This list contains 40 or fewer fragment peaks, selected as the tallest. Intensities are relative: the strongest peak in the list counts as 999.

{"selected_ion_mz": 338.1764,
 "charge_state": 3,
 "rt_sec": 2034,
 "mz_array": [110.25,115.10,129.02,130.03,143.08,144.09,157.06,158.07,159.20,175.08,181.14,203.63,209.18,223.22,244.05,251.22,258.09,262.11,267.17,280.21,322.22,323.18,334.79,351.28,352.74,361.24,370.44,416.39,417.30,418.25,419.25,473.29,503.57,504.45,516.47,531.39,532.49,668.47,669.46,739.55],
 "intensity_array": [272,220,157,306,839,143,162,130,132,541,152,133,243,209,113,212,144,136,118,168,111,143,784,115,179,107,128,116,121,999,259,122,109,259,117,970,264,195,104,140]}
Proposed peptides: {"MAAAHLGWR": 0.99}
Modified residues: none
Elemental formula: C45H69N15O10S
Backbone bonds with an ion: 5 of 8
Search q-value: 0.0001
Precursor neutral mass: 1011.507 Da
Order taken from the database: M1-A3, W8-R9
Labelled peaks: 110.25 imm H; 159.20 imm W; 175.08 y1 or a2; 181.14 y2^2; 334.79 y5^2; 361.24 y2; 370.44 y6^2; 418.25 y3; 419.25 y3+i; 531.39 y4; 532.49 y4+i; 668.47 y5; 669.46 y5+i; 739.55 y6

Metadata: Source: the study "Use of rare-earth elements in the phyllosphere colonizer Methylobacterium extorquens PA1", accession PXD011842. Organism: Methylorubrum extorquens PA1. Sample details: strain: PA1; material: bacterial cells. The digesting enzyme was trypsin. Which instrument and fragmentation? Orbitrap Fusion and HCD. MS2 resolution: low (0.5 m/z tolerance).